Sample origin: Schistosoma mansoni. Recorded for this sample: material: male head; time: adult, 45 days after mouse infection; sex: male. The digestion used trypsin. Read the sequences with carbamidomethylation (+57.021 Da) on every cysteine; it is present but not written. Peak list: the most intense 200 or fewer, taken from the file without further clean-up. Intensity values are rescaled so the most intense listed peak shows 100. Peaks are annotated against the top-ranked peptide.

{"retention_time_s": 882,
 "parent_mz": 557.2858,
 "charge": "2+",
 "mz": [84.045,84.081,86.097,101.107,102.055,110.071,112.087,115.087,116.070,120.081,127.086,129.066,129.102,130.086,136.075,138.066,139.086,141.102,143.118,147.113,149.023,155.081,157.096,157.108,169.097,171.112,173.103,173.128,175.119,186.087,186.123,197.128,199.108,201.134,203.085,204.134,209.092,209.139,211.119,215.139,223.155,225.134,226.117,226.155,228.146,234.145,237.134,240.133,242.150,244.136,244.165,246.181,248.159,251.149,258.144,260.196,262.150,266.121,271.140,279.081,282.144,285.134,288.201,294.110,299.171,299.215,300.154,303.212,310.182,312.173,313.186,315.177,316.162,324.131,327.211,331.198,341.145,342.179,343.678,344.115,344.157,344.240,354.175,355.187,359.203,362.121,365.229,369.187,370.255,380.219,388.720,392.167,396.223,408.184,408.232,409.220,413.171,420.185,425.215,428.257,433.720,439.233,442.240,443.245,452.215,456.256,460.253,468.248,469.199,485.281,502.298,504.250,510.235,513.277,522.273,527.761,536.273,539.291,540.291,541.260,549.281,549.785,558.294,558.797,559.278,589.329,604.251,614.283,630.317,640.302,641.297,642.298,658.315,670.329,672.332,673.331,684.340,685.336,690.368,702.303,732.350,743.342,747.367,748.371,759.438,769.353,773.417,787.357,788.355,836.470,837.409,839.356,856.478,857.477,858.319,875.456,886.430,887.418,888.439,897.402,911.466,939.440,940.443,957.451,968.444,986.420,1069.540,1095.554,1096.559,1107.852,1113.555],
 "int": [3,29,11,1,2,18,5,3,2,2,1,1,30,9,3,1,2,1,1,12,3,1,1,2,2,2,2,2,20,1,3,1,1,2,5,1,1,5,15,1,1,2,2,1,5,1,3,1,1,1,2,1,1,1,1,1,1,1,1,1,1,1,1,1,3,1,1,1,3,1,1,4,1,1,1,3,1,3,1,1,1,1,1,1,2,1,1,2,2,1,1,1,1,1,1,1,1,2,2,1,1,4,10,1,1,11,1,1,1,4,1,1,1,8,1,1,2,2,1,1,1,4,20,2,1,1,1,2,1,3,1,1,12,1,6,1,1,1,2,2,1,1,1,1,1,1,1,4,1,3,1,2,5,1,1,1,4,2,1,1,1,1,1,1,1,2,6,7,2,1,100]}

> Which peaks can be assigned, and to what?
y1 175.119, b2-NH3 211.119, b6 658.315, y4 456.256, b4 442.240, y6 672.332, R-NH3 immonium 112.087, b2 228.146, y4-NH3 439.233, y7 787.357, y8 886.430, b6-H2O 640.302, y3-NH3 342.179, y5-H2O 539.291, y1-H2O 157.108, b4-NH3 425.215, y3 359.203, y2 262.150, a6 630.317, y7+i 788.355, b3 327.211, y7-H2O 769.353, int PPS 282.144, y5-H2O+i 540.291, b4+i 443.245, y6+i 673.331

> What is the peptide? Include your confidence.
ARVDDTPPSR - 0.99

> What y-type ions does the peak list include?
y1, y2, y3, y4, y6, y7 and y8.

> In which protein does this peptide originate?
Vesicular integral-membrane protein vip36 (Mannose-binding lectin 2)-related (G4M103), residues 260 to 269.

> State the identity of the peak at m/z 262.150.
You are looking at y2 at m/z 262.150, which corresponds to the last 2 residues (SR), charge 1+.